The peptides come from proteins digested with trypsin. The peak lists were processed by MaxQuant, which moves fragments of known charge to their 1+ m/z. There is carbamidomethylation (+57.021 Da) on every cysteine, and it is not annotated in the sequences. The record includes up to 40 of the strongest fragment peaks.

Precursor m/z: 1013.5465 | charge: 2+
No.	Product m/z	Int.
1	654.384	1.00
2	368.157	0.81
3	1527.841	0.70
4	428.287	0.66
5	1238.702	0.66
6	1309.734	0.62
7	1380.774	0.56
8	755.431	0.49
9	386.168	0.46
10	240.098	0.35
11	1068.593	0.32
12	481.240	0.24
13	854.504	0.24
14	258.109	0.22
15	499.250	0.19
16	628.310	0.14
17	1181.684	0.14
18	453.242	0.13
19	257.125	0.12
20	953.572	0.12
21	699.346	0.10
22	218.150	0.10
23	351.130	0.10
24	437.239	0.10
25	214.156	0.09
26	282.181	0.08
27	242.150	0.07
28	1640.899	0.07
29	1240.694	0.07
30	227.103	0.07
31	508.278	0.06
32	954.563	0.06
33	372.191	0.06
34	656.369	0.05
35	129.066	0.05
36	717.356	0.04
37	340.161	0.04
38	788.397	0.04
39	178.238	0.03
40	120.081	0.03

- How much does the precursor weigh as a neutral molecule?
  The value is 2025.078 Da, the product of (m/z − 1.00728) and 2.

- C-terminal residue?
  K = lysine.

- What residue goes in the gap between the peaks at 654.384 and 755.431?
  The spacing comes out at 101.047. That corresponds to threonine (T), residue mass 101.048.

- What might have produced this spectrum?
  * EQQIFAAGLDVVTPEPIAK - 0.99

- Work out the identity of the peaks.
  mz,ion
218.15,y2
428.29,y4
654.38,y6
755.43,y7
854.50,y8
953.57,y9
1068.59,y10
1181.68,y11
1238.70,y12
1309.73,y13
1380.77,y14
1527.84,y15
258.11,b2
386.17,b3
499.25,b4
717.36,b6
788.40,b7
240.10,b2-H2O
368.16,b3-H2O
481.24,b4-H2O
628.31,b5-H2O
699.35,b6-H2O
129.07,int AG
214.16,int QI-CO
227.10,int PE
242.15,int QI
257.13,int QQ
282.18,int PIA
437.24,int PEPI
508.28,int PEPIA
120.08,F immonium

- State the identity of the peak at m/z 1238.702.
  mz=1238.702; ion=y12; description=the last 12 residues (GLDVVTPEPIAK), charge 1+

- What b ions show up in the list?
  b2, b3, b4, b6 and b7.

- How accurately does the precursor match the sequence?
  Compared with the calculated m/z (1013.5464), the error amounts to +0.1 ppm.